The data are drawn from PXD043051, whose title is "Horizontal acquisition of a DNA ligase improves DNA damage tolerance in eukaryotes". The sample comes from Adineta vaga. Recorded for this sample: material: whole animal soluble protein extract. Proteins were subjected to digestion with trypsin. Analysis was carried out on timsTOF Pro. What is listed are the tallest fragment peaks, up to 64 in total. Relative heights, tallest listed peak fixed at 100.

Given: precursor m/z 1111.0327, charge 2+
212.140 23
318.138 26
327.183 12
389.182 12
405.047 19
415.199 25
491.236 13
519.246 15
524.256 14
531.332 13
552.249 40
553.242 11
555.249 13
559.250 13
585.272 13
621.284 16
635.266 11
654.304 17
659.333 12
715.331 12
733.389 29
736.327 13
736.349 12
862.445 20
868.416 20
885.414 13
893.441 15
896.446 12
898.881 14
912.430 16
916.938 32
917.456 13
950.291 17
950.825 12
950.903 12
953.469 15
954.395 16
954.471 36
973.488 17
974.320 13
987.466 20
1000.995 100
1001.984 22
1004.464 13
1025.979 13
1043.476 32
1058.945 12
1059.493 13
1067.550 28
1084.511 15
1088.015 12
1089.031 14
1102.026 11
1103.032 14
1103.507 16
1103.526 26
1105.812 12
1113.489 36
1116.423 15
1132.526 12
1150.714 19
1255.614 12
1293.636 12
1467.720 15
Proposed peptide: GYPAYTTSAGWLGYSDDKIR, 90%
Calculated monoisotopic mass: 2220.0487 Da | Precursor error: +0.9 ppm | Share of listed intensity explained: 27% | Cleavages seen: 8 of 19 | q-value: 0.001 | Observed mass: 2220.051 Da | Termini: one end was not made by the enzyme | Order taken from the database: G1-Y2, P3-A4, S8-L12, S15-D16, D17-R20
Peak labels: 1000.995 y18^2+; 552.249 b5; 916.938 y16^2+; 733.389 y6; 621.284 int. PAYTTS; 1467.720 y13; 953.469 y8; 736.327 b7-H2O; 531.332 y4; 389.182 b4; 896.446 y7; 1102.026 precursor-H2O^2+